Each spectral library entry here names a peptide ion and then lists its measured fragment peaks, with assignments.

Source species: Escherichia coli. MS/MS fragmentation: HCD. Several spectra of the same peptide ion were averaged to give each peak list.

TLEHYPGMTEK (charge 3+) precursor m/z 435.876
[101.071,176] / [102.056,75] <imm E> / [110.072,416] <imm H> /
[120.081,361] / [127.087,292] / [129.102,783] <y1-18> /
[130.086,462] <y1-17> / [136.076,496] <imm Y> / [143.118,252] /
[147.113,693] <y1> / [155.081,357] / [158.092,111] /
[169.133,109] / [175.119,1000] / [181.097,382] /
[183.149,124] / [187.144,875] <a2> / [193.097,93] /
[197.128,95] <b2-18> / [210.086,82] / [215.138,130] <b2> /
[221.103,158] / [228.097,153] / [233.164,281] /
[235.148,72] / [244.166,144] / [249.098,409] /
[258.147,84] <y2-18> / [260.197,93] / [261.159,122] /
[267.108,346] / [271.175,87] / [273.134,89] /
[301.130,110] / [331.663,150] <y6(2+)> / [343.171,80] /
[365.220,85] / [377.204,177] <y3> / [380.190,132] <LEH internal> /
[400.234,142] / [406.676,76] / [412.161,82] <EHY-18 internal> /
[414.274,115] / [418.247,198] / [430.172,183] <EHY internal> /
[456.257,127] / [481.241,106] <b4> / [481.723,140] <y8(2+)> /
[504.224,133] / [511.323,206] / [516.210,96] <PGMTE internal> /
[545.330,132] / [565.265,229] <y5> / [568.221,159] /
[610.333,320] / [644.301,95] <b5> / [651.292,172] /
[662.317,623] <y6> / [695.420,229] / [715.289,173] /
[723.415,149] / [729.424,76] / [774.432,179] /
[825.380,242] <y7>
Confidence: almost certain